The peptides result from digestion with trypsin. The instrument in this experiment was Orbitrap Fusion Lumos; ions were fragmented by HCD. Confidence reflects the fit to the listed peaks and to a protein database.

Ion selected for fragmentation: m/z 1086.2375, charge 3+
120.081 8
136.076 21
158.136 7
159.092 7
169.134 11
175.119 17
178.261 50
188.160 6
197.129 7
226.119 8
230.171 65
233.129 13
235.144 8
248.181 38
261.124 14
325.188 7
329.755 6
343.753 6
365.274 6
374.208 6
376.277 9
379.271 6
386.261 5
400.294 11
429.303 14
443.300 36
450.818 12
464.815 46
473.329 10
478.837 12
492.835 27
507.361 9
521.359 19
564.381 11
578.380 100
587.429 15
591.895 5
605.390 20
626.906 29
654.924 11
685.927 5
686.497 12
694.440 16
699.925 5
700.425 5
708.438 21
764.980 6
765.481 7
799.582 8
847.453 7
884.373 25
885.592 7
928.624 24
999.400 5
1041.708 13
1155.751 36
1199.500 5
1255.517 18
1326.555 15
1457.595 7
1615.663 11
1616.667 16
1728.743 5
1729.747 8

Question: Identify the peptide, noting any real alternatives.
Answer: [TMT6plex]-K[TMT6plex]VIEINPYLLGTMAGGAADC[Carbamidomethyl]SFWER - confident, 99%

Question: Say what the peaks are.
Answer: 578.380: b6^2, 230.171: tag ion, 464.815: b4^2, 1155.751: b6, 626.906: b7^2, 884.373: y6, 928.624: b4, 708.438: b8^2, 136.076: imm(Y), 521.359: b5^2, 1255.517: y11, 175.119: y1, 1616.667: y15 isotope, 587.429: b1, 1326.555: y12, 261.124: int. PY, 233.129: int. PY-CO, 1041.708: b5, 686.497: b2, 1615.663: y15, 400.294: b3^2, 120.081: imm(F), 799.582: b3, 1729.747: y16 isotope, 325.188: int. INP, 765.481: b9^2 isotope, 159.092: imm(W), 1457.595: y13, 343.753: b2^2, 374.208: int. PYL, 764.980: b9^2, 700.425: b8-NH3^2 isotope, 699.925: b8-NH3^2, 1728.743: y16, 999.400: y7

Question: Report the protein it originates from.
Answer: Proteasome subunit beta (Psmb5, G3HRD9), residues 92 to 116.

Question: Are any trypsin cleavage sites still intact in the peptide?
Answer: 1 (after K1).